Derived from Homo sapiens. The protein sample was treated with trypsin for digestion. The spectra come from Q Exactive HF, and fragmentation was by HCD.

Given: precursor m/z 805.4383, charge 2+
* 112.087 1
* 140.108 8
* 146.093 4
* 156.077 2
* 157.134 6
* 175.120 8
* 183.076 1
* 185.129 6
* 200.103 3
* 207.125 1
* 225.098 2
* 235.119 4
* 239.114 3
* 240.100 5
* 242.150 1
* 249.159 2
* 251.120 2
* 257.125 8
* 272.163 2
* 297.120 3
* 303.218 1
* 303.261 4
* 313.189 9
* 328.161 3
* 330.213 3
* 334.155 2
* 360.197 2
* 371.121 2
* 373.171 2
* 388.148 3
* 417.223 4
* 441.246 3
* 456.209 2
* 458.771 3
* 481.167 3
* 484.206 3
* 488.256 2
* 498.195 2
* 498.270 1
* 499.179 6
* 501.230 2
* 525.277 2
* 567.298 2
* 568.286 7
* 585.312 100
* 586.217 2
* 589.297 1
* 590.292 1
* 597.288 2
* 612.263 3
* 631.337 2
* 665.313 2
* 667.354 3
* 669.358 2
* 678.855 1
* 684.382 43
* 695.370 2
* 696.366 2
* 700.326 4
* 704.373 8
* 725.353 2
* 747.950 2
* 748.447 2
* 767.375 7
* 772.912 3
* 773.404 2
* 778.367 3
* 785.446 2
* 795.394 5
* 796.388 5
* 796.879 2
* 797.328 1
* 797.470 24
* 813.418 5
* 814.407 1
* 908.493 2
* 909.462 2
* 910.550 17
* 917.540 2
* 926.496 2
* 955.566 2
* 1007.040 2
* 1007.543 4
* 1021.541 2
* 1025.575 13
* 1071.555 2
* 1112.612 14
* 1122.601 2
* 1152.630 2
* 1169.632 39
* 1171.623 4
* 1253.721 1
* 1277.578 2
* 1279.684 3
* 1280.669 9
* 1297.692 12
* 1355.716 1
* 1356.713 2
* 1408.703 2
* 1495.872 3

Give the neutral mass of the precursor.
Using (m/z − 1.00728) × 2, the mass is 1608.862 Da.

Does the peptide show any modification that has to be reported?
No, nothing to report.

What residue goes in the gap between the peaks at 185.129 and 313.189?
The step is 128.060; glutamine (Q) has residue mass 128.059 and matches it.

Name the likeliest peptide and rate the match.
LAQQGSDLIVPAGGQR (confidence 0.99)

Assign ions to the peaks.
112.087 is imm R-NH3, 157.134 is a2, 175.120 is y1, 185.129 is b2, 200.103 is internal AQ, 257.125 is internal QQ, 313.189 is b3, 328.161 is internal AQQ, 360.197 is y3, 373.171 is internal GSDL, 388.148 is internal QGSD, 417.223 is y4, 441.246 is b4, 488.256 is y5, 498.270 is b5, 567.298 is b6-H2O, 568.286 is y6-NH3, 585.312 is y6, 667.354 is y7-NH3, 684.382 is y7, 700.326 is b7, 704.373 is y14-H2O(2+), 795.394 is b8-H2O, 796.388 is b8-NH3, 797.470 is y8, 813.418 is b8, 908.493 is b9-H2O, 909.462 is b9-NH3, 910.550 is y9, 926.496 is b9, 1025.575 is b10, 1112.612 is y11, 1169.632 is y12, 1279.684 is y13-H2O, 1280.669 is y13-NH3, 1297.692 is y13

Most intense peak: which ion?
The identity of the m/z 585.312 peak is y6: the last 6 residues (PAGGQR), charge 1+.

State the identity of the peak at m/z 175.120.
The identity of the m/z 175.120 peak is y1: the last residue (R), charge 1+.

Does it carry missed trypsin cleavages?
No missed sites.

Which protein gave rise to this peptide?
Arfaptin-1 (ARFIP1, P53367), residues 88 to 103.